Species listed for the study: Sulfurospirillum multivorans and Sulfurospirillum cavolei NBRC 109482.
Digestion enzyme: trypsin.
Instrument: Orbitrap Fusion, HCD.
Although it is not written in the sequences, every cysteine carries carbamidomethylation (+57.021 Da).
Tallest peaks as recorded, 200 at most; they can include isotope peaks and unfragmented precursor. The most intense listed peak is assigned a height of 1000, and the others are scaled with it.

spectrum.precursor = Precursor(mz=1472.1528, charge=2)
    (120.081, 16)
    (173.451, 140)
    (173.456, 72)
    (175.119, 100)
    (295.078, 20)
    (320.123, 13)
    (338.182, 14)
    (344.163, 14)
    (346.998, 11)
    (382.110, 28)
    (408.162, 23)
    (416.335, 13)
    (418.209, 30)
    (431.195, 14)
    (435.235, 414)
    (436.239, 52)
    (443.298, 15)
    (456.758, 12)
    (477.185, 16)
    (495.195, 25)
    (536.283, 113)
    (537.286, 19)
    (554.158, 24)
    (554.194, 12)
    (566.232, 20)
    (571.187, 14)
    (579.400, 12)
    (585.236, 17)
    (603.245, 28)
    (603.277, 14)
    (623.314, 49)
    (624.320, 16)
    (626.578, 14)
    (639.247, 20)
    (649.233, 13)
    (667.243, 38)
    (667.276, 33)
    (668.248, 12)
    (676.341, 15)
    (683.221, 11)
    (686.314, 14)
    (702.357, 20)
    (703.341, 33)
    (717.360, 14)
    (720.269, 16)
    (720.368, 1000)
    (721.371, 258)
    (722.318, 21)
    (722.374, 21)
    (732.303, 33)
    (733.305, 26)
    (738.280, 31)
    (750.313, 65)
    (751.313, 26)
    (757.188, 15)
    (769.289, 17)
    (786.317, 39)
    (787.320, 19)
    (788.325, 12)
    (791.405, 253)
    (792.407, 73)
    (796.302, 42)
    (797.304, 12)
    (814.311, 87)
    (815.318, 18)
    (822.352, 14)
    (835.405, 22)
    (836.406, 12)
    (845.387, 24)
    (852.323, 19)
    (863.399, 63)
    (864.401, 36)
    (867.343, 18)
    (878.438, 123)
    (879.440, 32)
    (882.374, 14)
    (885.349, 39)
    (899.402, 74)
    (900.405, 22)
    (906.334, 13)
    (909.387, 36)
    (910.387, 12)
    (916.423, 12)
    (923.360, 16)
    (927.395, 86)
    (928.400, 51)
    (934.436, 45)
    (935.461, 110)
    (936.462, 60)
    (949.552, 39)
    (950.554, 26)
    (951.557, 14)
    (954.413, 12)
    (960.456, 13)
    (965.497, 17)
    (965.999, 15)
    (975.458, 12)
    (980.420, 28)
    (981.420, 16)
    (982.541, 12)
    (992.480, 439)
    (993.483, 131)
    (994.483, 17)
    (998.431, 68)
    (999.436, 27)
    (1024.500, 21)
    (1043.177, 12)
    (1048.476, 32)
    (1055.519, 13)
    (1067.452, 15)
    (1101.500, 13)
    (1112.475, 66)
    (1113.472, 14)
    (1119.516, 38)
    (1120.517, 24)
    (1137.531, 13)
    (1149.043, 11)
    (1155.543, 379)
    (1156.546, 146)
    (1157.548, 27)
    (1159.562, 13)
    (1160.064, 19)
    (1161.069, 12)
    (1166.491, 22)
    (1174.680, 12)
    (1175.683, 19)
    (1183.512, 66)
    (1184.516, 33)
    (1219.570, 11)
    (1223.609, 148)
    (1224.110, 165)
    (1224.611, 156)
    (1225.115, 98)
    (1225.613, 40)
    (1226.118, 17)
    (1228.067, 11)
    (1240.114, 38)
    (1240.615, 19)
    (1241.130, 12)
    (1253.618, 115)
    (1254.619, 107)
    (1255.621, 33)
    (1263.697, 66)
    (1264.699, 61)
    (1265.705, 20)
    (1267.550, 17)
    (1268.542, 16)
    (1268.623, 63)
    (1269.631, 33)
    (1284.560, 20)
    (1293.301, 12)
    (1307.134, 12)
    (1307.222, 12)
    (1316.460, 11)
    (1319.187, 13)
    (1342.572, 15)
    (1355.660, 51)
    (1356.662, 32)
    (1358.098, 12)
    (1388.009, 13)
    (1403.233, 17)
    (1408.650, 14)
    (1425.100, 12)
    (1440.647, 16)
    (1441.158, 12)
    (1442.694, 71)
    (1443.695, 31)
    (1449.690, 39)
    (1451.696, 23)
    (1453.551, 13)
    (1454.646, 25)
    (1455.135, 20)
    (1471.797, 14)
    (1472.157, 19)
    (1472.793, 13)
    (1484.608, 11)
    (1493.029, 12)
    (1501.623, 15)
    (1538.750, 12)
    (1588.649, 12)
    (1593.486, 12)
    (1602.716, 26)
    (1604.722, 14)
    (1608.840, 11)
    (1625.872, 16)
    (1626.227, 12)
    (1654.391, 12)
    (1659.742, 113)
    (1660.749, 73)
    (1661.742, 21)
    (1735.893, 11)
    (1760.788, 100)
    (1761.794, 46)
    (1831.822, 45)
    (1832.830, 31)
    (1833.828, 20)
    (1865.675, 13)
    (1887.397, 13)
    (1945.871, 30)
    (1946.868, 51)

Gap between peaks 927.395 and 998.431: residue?
Spacing 71.036 -> alanine (A), residue mass 71.037.

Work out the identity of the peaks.
120.081 (immonium F); 175.119 (y(1)); 295.078 (internal M(+15.99)M(+15.99)); 320.123 (internal FGD); 338.182 (y(2)); 382.110 (internal SM(+15.99)M(+15.99)); 408.162 (internal M(+15.99)M(+15.99)I); 418.209 (y(3)-NH3); 435.235 (y(3)); 436.239 (y(3) isotope); 495.195 (internal SM(+15.99)M(+15.99)I); 536.283 (y(4)); 537.286 (y(4) isotope); 603.277 (b(6)-CH4SO); 623.314 (y(5)); 624.320 (y(5) isotope); 667.276 (b(6)); 702.357 (y(6)-H2O); 703.341 (y(6)-NH3); 720.368 (y(6)); 721.371 (y(6) isotope); 722.374 (y(6) 2nd isotope); 750.313 (b(7)-CH4SO); 751.313 (b(7)-CH4SO isotope); 786.317 (a(7)); 787.320 (a(7) isotope); 788.325 (a(7) 2nd isotope); 791.405 (y(7)); 792.407 (y(7) isotope); 796.302 (b(7)-H2O); 797.304 (b(7)-H2O isotope); 814.311 (b(7)); 815.318 (b(7) isotope); 863.399 (b(8)-CH4SO); 864.401 (b(8)-CH4SO isotope); 878.438 (y(8)); 879.440 (y(8) isotope); 899.402 (a(8)); 900.405 (a(8) isotope); 909.387 (b(8)-H2O); 910.387 (b(8)-H2O isotope); 916.423 (y(18)²⁺); 927.395 (b(8)); 928.400 (b(8) isotope); 934.436 (b(9)-CH4SO); 935.461 (y(9)); 936.462 (y(9) isotope); 975.458 (y(10)-NH3); 980.420 (b(9)-H2O); 981.420 (b(9)-H2O isotope); 992.480 (y(10)); 993.483 (y(10) isotope); 994.483 (y(10) 2nd isotope); 998.431 (b(9)); 999.436 (b(9) isotope); 1048.476 (b(10)-CH4SO); 1112.475 (b(10)); 1113.472 (b(10) isotope); 1119.516 (b(11)-CH4SO); 1120.517 (b(11)-CH4SO isotope); 1137.531 (y(11)-H2O); 1155.543 (y(11)); 1156.546 (y(11) isotope); 1157.548 (y(11) 2nd isotope); 1166.491 (b(11)-NH3); 1183.512 (b(11)); 1184.516 (b(11) isotope); 1268.623 (y(12)); 1269.631 (y(12) isotope); 1284.560 (b(12)); 1355.660 (y(13)); 1356.662 (y(13) isotope); 1442.694 (y(14)); 1443.695 (y(14) isotope); 1472.157 (precursor²⁺); 1501.623 (b(14)); 1588.649 (b(15)); 1602.716 (y(15)); 1659.742 (y(16)); 1660.749 (y(16) isotope); 1661.742 (y(16) 2nd isotope); 1760.788 (y(17)); 1761.794 (y(17) isotope); 1831.822 (y(18)); 1832.830 (y(18) isotope); 1833.828 (y(18) 2nd isotope); 1945.871 (y(19)); 1946.868 (y(19) isotope)

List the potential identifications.
LFGDSM(+15.99)M(+15.99)IANATGCSSIYGGSAPSTPYR
Estimated confidence: 99%